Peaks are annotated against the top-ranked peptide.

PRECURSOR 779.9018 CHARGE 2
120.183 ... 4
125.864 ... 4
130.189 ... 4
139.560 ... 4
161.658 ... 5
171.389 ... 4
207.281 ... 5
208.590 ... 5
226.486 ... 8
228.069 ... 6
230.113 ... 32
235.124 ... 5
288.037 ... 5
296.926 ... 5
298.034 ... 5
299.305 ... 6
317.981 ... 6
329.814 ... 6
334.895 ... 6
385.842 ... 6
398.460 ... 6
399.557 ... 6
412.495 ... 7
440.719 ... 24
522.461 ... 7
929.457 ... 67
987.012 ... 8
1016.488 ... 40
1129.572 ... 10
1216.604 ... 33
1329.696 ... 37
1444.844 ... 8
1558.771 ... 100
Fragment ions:
929.457: y8
1016.488: y9 +S
1129.572: y10 +L
1216.604: y11 +S
1329.696: y12 +L
230.113: b2 +TQ
Ranking:
#1 TQLSLSPEELDQAK (0.90)
Formula: C66H111N17O26; Monoisotopic mass: 1557.7886 Da; Mass error: +0.3 ppm; Explained intensity: 45%; Cleavages seen: 5 of 13; Measured neutral mass: 1557.789 Da

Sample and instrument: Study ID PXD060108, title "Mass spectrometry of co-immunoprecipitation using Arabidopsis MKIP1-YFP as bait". Source organism: Arabidopsis thaliana. Conditions of this sample: strain: Col-0; extract: anti-YFP co-immunoprecipitate. Protease: trypsin. The instrument used was Q Exactive. Multiply charged fragments may be listed at their singly charged m/z, since the data were charge-deconvoluted.